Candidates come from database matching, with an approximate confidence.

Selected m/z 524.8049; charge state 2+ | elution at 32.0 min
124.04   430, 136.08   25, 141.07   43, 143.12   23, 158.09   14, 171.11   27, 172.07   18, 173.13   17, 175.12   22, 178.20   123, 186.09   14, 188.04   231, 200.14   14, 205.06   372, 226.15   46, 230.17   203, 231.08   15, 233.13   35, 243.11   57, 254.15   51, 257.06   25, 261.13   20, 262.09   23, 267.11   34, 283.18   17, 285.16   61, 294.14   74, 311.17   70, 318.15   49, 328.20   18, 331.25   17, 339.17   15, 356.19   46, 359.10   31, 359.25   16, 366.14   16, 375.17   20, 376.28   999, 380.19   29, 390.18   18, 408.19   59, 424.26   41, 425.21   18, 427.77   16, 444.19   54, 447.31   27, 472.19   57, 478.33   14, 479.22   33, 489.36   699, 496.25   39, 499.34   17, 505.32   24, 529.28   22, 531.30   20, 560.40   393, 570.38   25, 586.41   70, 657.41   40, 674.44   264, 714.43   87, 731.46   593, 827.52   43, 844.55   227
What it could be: {"GM[Oxidation]LGNAIK[TMT6plex]": 0.99}
Modified residues: oxidation on M2 and a TMT 6/10/11-plex tag on K8; Elemental formula: C42[13C]4H82N11[15N]O13S; Precursor mass error: +0.3 ppm; Intensity explained: 73%; Backbone bonds with an ion: 6 of 7; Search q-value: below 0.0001; Precursor neutral mass: 1047.595 Da; Residues the ladder does not order: G1-M2
Identified fragments:
  141.07 b2-CH4SO
  143.12 internal LG-CO
  158.09 internal NA-CO
  171.11 internal LG
  172.07 internal GN
  186.09 internal NA
  205.06 b2
  230.17 tag ion
  233.13 internal M[Oxidation]L-CO
  243.11 internal GNA
  254.15 b3-CH4SO
  261.13 internal M[Oxidation]L
  285.16 internal LGN
  311.17 b4-CH4SO
  318.15 b3
  356.19 internal LGNA
  359.25 y1-NH3
  375.17 b4
  376.28 y1
  425.21 b5-CH4SO
  472.19 b5-NH3
  489.36 y2
  496.25 b6-CH4SO
  560.40 y3
  657.41 y4-NH3
  674.44 y4
  714.43 y5-NH3
  731.46 y5
  827.52 y6-NH3
  844.55 y6

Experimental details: The sample analysed here came from Mus musculus. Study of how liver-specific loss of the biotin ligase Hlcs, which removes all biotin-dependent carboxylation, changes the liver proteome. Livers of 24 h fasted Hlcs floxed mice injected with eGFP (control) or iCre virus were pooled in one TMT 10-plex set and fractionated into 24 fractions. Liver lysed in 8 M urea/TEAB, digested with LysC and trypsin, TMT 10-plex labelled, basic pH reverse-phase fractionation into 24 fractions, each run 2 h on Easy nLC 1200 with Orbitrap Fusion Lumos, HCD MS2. Recorded for this sample: run type: fraction series; material: liver; genotype: Hlcs floxed; time: 24 h fasted; tmt mix: eGFP-injected control and iCre-injected Hlcs liver knockout; fraction: 20. The protease used was trypsin. Data were collected with HCD fragmentation on Orbitrap Fusion Lumos.